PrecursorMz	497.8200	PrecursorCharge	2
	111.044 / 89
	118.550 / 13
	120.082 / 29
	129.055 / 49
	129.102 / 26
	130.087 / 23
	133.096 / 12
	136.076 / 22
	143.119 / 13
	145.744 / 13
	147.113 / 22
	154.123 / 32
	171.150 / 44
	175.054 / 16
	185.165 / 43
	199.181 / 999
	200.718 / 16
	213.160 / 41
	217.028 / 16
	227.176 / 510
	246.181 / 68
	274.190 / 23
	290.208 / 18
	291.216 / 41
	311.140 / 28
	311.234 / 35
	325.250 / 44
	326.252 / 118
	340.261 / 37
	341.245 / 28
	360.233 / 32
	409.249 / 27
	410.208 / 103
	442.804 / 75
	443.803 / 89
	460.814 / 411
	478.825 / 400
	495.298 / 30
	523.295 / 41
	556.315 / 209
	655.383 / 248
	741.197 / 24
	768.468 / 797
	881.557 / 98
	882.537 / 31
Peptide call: LLLVFYVK [confident]
Modifications: none
Formula: C52H83N9O10
Calculated mass: 993.6263 Da
Error: -0.8 ppm
Matched intensity: 66%
Bond coverage: 7 of 7
From protein: Transmembrane channel-like protein 6 (TMC6, Q7Z403)
Position in protein: 621-628
Organism: Homo sapiens
Neutral mass: 993.625 Da
Assigned peaks: 147.11 -> y1 +K, 246.18 -> y2 +V, 409.25 -> y3 +Y, 556.32 -> y4 +F, 655.38 -> y5 +V, 768.47 -> y6 +L, 881.56 -> y7 +L, 227.18 -> b2 +LL, 340.26 -> b3 +L, 129.10 -> y1-H2O, 130.09 -> y1-NH3, 199.18 -> a2, 185.17 -> internal-LV-CO, 213.16 -> internal-LV, 311.14 -> internal-FY, 410.21 -> internal-VFY, 523.30 -> internal-LVFY, 120.08 -> immonium F, 136.08 -> immonium Y

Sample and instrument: The origin of the sample is Homo sapiens. Digestion enzyme: trypsin. Frag. method: HCD.